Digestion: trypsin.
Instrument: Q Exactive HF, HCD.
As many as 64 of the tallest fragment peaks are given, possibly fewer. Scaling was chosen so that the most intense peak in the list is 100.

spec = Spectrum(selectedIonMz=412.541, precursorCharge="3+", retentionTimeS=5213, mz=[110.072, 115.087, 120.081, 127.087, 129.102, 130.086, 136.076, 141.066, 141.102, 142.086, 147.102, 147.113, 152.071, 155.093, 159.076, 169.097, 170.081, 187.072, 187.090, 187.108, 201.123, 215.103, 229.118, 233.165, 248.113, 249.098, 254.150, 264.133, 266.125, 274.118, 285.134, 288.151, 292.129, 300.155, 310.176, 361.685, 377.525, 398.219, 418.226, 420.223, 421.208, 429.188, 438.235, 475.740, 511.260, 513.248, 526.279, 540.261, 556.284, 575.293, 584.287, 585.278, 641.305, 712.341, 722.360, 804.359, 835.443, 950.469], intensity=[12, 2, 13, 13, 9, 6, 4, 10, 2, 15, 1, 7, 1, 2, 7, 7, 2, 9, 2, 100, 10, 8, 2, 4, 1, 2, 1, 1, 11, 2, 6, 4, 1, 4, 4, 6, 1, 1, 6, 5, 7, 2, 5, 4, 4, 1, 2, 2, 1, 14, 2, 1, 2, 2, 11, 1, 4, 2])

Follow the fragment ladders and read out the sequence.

From precursor m/z 412.541 and charge 3+, the neutral mass comes to 1234.601 Da.

Reading from the C-terminal end, the y series starts at water plus a proton (19.018):
y1 147.113: +128.095 = K
y2 310.176: +163.063 = Y
y3 438.235: +128.059 = Q
y4 575.293: +137.058 = H
y5 722.360: +147.067 = F
y6 835.443: +113.083 = L/I
y7 950.469: +115.026 = D
From the final y ion to the whole peptide (MH+): 285.14 = tentatively E + R, or V + W, order unknown

What the steps support is <gap 285.14>DLFHQYK; they leave the rest open. L is written for L/I.

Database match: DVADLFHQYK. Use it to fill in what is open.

- DVA: calculated 285.132, observed 285.14
Its calculated mass is 1234.598 Da, and the precursor gives 1234.601.

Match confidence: very high, 99%
Labelled peaks: 110.072 [Imm-H]; 120.081 [Imm-F]; 129.102 [y1-18]; 130.086 [y1-17]; 136.076 [Imm-Y]; 147.113 [y1]; 159.076 [internal AD-28]; 187.072 [internal AD]; 187.108 [a2]; 201.123 [internal DL-28]; 215.103 [b2]; 229.118 [internal DL]; 264.133 [internal QY-28]; 266.125 [internal HQ]; 285.134 [internal FH]; 288.151 [y4^2]; 292.129 [internal QY]; 300.155 [internal ADL]; 310.176 [y2]; 361.685 [y5^2]; 398.219 [internal LFH]; 418.226 [y6^2]; 420.223 [y3-18]; 421.208 [y3-17]; 429.188 [internal HQY]; 438.235 [y3]; 475.740 [y7^2]; 511.260 [y8^2]; 513.248 [internal DLFH]; 526.279 [internal LFHQ]; 575.293 [y4]; 722.360 [y5]; 835.443 [y6]; 950.469 [y7]